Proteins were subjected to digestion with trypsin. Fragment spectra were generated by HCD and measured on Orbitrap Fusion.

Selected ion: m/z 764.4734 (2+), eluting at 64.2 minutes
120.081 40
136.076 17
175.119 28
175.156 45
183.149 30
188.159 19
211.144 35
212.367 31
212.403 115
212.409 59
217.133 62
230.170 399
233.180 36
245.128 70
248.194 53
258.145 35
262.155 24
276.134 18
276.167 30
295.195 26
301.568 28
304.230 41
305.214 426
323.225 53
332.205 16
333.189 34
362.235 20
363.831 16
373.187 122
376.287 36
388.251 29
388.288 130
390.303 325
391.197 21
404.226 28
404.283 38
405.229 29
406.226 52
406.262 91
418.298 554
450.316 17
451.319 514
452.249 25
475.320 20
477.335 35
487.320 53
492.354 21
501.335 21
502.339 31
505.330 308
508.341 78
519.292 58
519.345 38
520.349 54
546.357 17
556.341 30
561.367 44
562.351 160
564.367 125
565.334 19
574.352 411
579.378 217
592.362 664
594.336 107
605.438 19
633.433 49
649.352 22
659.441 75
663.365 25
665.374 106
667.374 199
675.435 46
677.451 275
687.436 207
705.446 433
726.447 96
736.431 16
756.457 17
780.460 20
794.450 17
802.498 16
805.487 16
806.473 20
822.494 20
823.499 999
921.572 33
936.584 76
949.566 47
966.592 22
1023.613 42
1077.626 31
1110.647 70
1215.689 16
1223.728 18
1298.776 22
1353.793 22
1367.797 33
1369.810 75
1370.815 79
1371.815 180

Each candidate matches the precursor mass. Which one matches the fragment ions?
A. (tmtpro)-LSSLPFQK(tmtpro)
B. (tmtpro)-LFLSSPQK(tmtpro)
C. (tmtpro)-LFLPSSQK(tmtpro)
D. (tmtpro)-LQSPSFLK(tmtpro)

Choose A, (tmtpro)-LSSLPFQK(tmtpro). Matched b and y ions stand at 14 for A, 6 for B, 6 for C and 5 for D.

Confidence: almost certain, 99%
Peak labels: 120.081 (imm F) | 183.149 (internal-LP-CO) | 211.144 (internal-LP) | 217.133 (internal-PF-CO) | 245.128 (internal-PF) | 276.134 (internal-FQ) | 305.214 (tag ion) | 373.187 (internal-PFQ) | 390.303 (a1) | 418.298 (b1) | 451.319 (y1) | 477.335 (a2) | 487.320 (b2-H2O) | 505.330 (b2) | 561.367 (y2-H2O) | 562.351 (y2-NH3) | 564.367 (a3) | 574.352 (b3-H2O) | 579.378 (y2) | 592.362 (b3) | 677.451 (a4) | 687.436 (b4-H2O) | 705.446 (b4) | 726.447 (y3) | 802.498 (b5) | 805.487 (y4-H2O) | 806.473 (y4-NH3) | 823.499 (y4) | 921.572 (a6) | 936.584 (y5) | 949.566 (b6) | 1023.613 (y6) | 1077.626 (b7) | 1110.647 (y7)